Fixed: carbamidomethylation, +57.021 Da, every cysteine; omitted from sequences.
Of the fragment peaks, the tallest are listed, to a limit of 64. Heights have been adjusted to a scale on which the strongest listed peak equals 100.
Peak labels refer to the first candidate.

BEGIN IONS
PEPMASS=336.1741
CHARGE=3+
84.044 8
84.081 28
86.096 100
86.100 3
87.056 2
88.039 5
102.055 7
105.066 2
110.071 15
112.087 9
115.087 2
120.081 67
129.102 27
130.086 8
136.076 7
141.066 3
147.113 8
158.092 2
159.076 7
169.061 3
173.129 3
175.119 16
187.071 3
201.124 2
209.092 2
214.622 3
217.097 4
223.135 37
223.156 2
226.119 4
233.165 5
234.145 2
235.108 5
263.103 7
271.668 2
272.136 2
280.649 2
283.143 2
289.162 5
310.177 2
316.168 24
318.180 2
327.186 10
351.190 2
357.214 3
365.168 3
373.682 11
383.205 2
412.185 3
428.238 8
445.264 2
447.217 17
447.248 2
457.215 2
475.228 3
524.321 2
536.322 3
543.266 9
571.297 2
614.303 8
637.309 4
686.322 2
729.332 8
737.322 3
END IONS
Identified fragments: y1 at 175.119, y3 at 445.264, y3^2+ at 223.135, y4^2+ at 280.649, y5^2+ at 316.168, y6^2+ at 373.682, y1-17 at 158.092, y3-17 at 428.238, y3-17^2+ at 214.622, y4-17 at 543.266, y4-17^2+ at 272.136, y5-17 at 614.303, y6-17 at 729.332, y6-17^2+ at 365.168, a2 at 233.165, int(DA-28) at 159.076, int(DA) at 187.071, int(FD-28) at 235.108, int(FD) at 263.103, int(AN[Deamidated]NR) at 457.215, imm(L/I) at 86.096, imm(N) at 87.056, imm(D) at 88.039, imm(R-17) at 112.087, imm(F) at 120.081
Sequence: IFDAN[Deamidated]NRR - firm
Theoretical neutral mass: 1005.4992 Da | Bonds covered: 5 of 7 | Residues whose order the peaks leave open: I1-F2, N6-R7

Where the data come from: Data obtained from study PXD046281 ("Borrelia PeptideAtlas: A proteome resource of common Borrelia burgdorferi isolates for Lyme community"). Derived from Borreliella burgdorferi. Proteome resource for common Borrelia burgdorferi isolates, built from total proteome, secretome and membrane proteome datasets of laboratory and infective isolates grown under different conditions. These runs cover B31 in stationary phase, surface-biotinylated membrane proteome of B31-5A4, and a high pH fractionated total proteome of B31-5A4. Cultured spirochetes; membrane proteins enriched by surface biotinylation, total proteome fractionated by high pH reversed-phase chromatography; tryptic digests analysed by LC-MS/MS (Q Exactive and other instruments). Recorded for this sample: run type: fraction series; strain: B31-5A4; extract: total proteome, high pH reversed-phase fractionation; fraction: fraction 9.